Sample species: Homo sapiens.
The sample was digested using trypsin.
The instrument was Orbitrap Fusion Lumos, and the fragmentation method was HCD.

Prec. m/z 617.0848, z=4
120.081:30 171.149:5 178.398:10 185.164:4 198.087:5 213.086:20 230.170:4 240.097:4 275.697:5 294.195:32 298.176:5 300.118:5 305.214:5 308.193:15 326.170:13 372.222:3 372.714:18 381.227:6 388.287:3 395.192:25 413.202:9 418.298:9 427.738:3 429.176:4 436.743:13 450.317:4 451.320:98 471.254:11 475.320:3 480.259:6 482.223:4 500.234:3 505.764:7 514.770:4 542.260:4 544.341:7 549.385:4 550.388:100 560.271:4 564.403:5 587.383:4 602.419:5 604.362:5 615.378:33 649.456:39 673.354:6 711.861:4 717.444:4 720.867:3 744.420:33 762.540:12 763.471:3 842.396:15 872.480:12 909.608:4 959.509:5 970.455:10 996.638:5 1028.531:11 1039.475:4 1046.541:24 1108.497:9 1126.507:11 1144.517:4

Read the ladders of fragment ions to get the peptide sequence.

The 4+ precursor at m/z 617.0848 corresponds to a neutral mass of 2464.310 Da.

y ladder (C-terminus first), start = water + proton (19.018):
y1 451.320: +432.302 = K(+304.21)
y2 550.388: +99.068 = V
y3 649.456: +99.068 = V
y4 762.540: +113.084 = L/I
y5 909.608: +147.068 = F
y6 996.638: +87.030 = S
Last y ion to MH+: 1468.68 = unidentified residues

The b series is read from the N-terminus and starts from a proton (1.007):
b1 418.298: +417.291 = L/I with the terminal +304.21
b2 475.320: +57.022 = G
b 842.396: +367.076 = unidentified residues
b 970.455: +128.059 = Q
b 1144.517: +174.062 = maybe S + S

Between the cleavages of b 1144.517 and y 996.638, by the precursor mass: 325.17 = unidentified residues

From these steps alone: (+304.21)-LG(367.076 Da)Q(174.062 Da)(325.17 Da)SFLVVK(+304.21). Each L may be isoleucine.

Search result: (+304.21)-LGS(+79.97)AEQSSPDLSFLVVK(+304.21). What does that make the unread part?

- S(+79.97)AE: calculated 367.078, observed 367.076
- SS: calculated 174.064, observed 174.062
- PDL: calculated 325.164, observed 325.17
Peptide mass: 2464.311 Da (calculated).

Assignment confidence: high
Fragment annotation:
m/z 120.081: immonium F
m/z 213.086: internal-PD
m/z 275.697: y2(2+)
m/z 300.118: internal-SPD
m/z 305.214: whole tag
m/z 326.170: internal-PDL
m/z 413.202: internal-SPDL
m/z 418.298: b1
m/z 451.320: y1
m/z 475.320: b2
m/z 544.341: b3-H3PO4
m/z 550.388: y2
m/z 560.271: internal-PDLSF
m/z 604.362: y8-NH3(2+)
m/z 615.378: b4-H3PO4
m/z 649.456: y3
m/z 673.354: internal-PDLSFL
m/z 744.420: b5-H3PO4
m/z 762.540: y4
m/z 842.396: b5
m/z 872.480: b6-H3PO4
m/z 909.608: y5
m/z 959.509: b7-H3PO4
m/z 970.455: b6
m/z 996.638: y6
m/z 1039.475: b7-H2O
m/z 1046.541: b8-H3PO4
m/z 1126.507: b8-H2O
m/z 1144.517: b8